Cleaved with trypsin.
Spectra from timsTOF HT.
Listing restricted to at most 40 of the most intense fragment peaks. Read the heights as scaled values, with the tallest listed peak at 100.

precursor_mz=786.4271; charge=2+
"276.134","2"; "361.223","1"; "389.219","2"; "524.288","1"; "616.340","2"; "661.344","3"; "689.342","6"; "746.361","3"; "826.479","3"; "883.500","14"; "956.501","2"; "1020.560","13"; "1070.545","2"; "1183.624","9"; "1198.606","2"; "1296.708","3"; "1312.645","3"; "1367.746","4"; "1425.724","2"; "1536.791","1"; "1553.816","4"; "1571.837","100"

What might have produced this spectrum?
GFAIYHGPINQNLK
Match probability: 0.99
Other candidates: none in contention

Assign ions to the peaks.
parent 1571.837, y8 883.500, y9 1020.560, y10 1183.624, b6 689.342, y12 1367.746, y11 1296.708, b7 746.361, y7 826.479, b12 1312.645, a6 661.344, y5 616.340, b3 276.134, b13 1425.724, b11 1198.606, b9 956.501, b10 1070.545, b4 389.219, a4 361.223